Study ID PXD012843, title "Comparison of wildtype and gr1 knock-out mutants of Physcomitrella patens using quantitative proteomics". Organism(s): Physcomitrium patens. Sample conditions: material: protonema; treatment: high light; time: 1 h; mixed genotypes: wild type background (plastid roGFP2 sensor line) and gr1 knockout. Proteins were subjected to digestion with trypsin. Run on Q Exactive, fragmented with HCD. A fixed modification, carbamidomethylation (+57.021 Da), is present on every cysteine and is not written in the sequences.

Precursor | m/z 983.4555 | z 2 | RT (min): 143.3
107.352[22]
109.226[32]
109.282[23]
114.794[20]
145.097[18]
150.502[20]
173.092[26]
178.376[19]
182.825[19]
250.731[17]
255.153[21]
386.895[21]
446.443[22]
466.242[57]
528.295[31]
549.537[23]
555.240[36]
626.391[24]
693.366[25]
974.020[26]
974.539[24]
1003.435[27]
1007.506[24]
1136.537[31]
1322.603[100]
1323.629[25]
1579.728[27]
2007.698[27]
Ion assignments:
a2: 145.10
b2: 173.09
y4: 466.24
b6-H2O: 555.24
y7: 693.37
y9: 1007.51
y10: 1136.54
y12: 1322.60
y15: 1579.73
Peptide matches:
#1 ATVDDAAGEEWQGAVGSFR [very likely, 90%]
PTMs: none
Error: +5.1 ppm
Matched intensity: 44%
Bond coverage: 7 of 18
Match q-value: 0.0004
Organism: Physcomitrium patens
Neutral mass: 1964.896 Da
Order taken from the database: A1-T2, V3-D4, D5-A7, G8-E9, W11-Q12, G13-V15, G16-R19